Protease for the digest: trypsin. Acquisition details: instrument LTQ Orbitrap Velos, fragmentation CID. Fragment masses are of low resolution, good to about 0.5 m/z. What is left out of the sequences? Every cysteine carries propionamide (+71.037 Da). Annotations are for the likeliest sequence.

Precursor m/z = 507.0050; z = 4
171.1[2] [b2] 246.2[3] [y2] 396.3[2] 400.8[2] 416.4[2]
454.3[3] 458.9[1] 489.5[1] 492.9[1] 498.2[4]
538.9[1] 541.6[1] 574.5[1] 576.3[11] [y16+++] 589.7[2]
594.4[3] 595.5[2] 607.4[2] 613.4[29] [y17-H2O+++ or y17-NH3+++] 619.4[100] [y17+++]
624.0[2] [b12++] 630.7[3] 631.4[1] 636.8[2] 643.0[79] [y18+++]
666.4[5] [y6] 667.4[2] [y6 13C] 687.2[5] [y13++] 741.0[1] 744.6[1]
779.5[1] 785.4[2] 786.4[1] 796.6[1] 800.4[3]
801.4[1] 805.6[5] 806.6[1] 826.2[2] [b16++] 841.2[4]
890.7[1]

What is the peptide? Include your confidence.
VAESEHGGITQHIGAYEVK [firm]

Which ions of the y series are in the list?
y2, y6, y13, y16, y17 and y18.

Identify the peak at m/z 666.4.
You are looking at y6 at m/z 666.4, which corresponds to the last 6 residues (GAYEVK), charge 1+.

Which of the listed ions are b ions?
b2, b12 and b16.